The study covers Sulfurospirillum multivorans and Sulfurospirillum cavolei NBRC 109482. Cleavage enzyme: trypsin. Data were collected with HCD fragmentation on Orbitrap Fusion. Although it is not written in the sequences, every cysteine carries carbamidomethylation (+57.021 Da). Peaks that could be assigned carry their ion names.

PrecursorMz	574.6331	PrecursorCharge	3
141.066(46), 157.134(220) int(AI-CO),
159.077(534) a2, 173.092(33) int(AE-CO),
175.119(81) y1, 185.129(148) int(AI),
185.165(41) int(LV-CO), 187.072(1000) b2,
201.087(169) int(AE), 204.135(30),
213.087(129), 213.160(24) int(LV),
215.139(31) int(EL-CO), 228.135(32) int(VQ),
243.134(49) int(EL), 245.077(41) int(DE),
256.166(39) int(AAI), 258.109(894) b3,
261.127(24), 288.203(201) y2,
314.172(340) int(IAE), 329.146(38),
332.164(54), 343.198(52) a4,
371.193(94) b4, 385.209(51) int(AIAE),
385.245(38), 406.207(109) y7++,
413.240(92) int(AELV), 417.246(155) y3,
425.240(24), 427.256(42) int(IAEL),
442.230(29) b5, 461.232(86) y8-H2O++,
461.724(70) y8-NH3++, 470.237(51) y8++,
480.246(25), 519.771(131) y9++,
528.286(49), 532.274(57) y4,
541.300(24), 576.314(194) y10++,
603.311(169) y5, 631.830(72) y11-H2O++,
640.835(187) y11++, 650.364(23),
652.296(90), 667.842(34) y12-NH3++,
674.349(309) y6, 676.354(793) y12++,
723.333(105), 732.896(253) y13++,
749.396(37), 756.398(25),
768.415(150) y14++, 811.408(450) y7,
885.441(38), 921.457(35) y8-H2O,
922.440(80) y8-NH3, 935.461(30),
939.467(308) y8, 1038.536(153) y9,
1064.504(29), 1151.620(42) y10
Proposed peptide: DAAIAELVQHAADELR [almost certain]
Modifications: none | Chemical formula: C73H120N22O26 | Calculated mass: 1720.8744 Da | Intensity explained: 90% | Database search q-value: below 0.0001 | Protein match: Ferritin-like protein (SMUL_1347, A0AA86DXX3) | Protein positions: 48-63 | Order not fixed by the main ion series: D1-A2